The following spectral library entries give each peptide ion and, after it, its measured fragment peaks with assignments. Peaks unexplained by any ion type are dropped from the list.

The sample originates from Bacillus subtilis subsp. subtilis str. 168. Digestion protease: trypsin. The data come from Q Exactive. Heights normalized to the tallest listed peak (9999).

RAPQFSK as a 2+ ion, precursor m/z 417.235
(101.11,204) imm K / (120.08,6493) imm F / (129.10,5053) y1-H2O / (130.09,2707) y1-NH3 / (147.11,3779) y1
(198.12,305) int PQ-CO / (200.15,306) a2 / (211.12,314) b2-NH3 / (216.13,1538) y2-H2O / (217.12,232) y2-NH3
(226.12,370) int PQ / (227.13,738) b4(2+) / (228.15,1045) b2 / (234.14,3747) y2 / (344.19,207) b6(2+)
(381.21,886) y3 / (408.23,460) prec-H2O(2+) / (425.26,1077) a4 / (436.23,266) b4-NH3 / (453.26,6708) b4
(572.33,3576) a5 / (583.30,333) b5-NH3 / (600.33,3066) b5 / (606.33,361) y5 / (659.36,1312) a6
(669.35,450) b6-H2O / (687.36,2145) b6 / (833.46,9999) prec
Certainty: confident, 98%